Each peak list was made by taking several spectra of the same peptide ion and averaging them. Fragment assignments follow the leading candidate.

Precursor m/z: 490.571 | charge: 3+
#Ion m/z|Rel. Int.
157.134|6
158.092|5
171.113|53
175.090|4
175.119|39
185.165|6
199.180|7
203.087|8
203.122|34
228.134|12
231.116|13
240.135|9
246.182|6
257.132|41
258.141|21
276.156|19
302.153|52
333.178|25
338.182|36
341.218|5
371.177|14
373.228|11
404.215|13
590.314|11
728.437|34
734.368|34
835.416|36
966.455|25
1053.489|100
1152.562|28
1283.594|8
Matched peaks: 276.156: y2 +EK, 333.178: y3 +G, 404.215: y4 +A, 590.314: y6 +VS, 734.368: y8 +GS, 835.416: y9 +T, 966.455: y10 +M, 1053.489: y11 +S, 1152.562: y12 +V, 171.113: b2 +VA, 258.141: y2-18
Call: VAM[Oxidation]VSMTGSVSAGEK
Confidence in the match: about even, 55%
Alternatives: VAMVSM[Oxidation]TGSVSAGEK (about even, 40%)
Source protein: Lactaldehyde dehydrogenase (aldA, P25553)

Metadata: In terms of species, the sample is from Escherichia coli. The experiment used HCD for fragmentation.